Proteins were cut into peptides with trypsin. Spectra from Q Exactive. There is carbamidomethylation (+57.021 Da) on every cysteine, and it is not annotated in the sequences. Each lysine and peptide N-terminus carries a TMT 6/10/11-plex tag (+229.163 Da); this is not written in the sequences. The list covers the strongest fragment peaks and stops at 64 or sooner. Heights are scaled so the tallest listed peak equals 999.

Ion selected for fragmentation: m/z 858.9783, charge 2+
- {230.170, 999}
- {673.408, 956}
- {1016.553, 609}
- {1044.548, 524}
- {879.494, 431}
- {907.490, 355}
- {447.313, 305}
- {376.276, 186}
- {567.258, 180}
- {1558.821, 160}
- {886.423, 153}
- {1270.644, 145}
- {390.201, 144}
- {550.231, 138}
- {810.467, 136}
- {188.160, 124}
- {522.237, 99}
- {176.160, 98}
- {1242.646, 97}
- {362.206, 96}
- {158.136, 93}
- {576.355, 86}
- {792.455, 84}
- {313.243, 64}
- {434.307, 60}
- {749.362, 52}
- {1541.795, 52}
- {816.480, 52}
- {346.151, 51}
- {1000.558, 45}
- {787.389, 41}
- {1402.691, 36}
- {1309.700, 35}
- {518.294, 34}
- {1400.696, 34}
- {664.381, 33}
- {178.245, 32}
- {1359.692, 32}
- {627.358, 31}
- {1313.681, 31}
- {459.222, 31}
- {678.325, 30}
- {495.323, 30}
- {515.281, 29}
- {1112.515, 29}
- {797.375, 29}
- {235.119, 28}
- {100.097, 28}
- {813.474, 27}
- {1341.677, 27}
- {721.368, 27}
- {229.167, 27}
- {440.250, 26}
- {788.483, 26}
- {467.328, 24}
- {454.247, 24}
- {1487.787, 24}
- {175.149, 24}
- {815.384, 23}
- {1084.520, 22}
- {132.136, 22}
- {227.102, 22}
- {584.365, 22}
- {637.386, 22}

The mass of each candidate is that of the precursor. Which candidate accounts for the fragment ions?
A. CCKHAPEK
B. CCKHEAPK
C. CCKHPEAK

C
b and y ions matched: 10 for A, 10 for B and 13 for C.

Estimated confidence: very high
What each peak is:
227.102 PE internal
230.170 whole tag
235.119 HP internal
362.206 a1
376.276 y1
390.201 b1
447.313 y2
467.328 KH-CO internal
495.323 KH internal
518.294 CK internal
522.237 a2
550.231 b2
576.355 y3
584.365 y6(2+)
664.381 y7(2+)
673.408 y4
792.455 y5-H2O
810.467 y5
879.494 a3
907.490 b3
1016.553 a4
1044.548 b4
1242.646 a6
1270.644 b6
1313.681 a7
1341.677 b7